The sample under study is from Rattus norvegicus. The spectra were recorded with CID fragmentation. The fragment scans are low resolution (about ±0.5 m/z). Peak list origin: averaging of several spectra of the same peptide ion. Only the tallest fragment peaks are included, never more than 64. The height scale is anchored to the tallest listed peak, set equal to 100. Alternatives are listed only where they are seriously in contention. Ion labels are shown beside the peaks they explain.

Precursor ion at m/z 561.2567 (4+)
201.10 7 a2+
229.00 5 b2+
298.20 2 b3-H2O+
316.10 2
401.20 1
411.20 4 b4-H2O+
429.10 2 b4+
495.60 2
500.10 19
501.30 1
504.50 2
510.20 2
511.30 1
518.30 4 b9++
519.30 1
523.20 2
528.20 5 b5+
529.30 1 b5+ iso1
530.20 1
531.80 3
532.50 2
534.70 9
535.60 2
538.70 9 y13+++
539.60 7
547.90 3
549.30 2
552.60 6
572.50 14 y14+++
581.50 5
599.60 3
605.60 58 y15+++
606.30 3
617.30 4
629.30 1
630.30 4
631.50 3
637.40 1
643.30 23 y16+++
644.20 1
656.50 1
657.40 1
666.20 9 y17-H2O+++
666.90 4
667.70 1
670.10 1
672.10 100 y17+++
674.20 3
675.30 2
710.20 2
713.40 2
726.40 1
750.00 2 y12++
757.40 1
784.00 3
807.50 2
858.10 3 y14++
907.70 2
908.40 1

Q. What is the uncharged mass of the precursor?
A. 2240.998 Da, the result of (m/z minus 1.00728) times 4.

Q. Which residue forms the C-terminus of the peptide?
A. Arginine (R)

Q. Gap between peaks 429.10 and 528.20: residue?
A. The residue mass of valine (V) is 99.07, which matches the gap of 99.10.

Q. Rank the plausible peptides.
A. DLSLVTDC(cam)MEHALTSC(cam)HPR
Probability correct: 99%